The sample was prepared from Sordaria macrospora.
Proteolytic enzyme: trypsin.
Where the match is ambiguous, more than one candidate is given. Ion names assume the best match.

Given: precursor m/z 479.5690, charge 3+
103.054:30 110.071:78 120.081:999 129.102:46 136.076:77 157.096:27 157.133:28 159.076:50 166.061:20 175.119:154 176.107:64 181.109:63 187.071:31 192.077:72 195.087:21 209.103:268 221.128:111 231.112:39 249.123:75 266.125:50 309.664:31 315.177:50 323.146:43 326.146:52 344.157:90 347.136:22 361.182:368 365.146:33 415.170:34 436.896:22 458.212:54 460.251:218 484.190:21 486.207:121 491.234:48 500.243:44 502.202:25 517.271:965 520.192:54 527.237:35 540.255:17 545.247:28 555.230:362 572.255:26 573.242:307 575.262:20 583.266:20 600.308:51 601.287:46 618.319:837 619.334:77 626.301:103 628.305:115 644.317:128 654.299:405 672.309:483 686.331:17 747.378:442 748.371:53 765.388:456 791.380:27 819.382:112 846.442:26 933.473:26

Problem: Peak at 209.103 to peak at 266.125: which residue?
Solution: The spacing of 57.022 matches glycine (G), whose residue mass is 57.021.

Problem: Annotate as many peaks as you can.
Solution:
y1: 175.119
y3: 361.182
y4: 460.251
y5: 517.271
y6: 618.319
y6²⁺: 309.664
y7: 765.388
b2: 209.103
b3: 266.125
b4: 323.146
b5: 486.207
b6: 573.242
b7: 672.309
b8: 819.382
y3-NH3: 344.157
y5-NH3: 500.243
y6-H2O: 600.308
y6-NH3: 601.287
y7-H2O: 747.378
y8-H2O: 846.442
y9-H2O: 933.473
b6-H2O: 555.230
b7-H2O: 654.299
a2: 181.109
a5: 458.212
a6: 545.247
a7: 644.317
a8: 791.380
int(GV-CO): 129.102
int(GV): 157.096
int(TG): 159.076
int(GE): 187.071
int(HG): 195.087
int(FT-CO): 221.128
int(FT-H2O): 231.112
int(FT): 249.123
int(GGYS): 365.146
int(HGGY): 415.170
immonium H: 110.071
immonium F: 120.081
immonium Y: 136.076

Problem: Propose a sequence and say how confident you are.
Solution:
1) AHGGYSVFTGVGER, confident

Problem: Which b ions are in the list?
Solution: b2, b3, b4, b5, b6, b7 and b8.

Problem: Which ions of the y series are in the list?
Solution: y1, y3, y4, y5, y6 and y7.

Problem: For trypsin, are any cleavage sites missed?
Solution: No missed cleavages.

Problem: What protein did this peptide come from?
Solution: ATP synthase subunit beta (SMACR_04164, A0A8S8ZKG8), residues 215 to 228.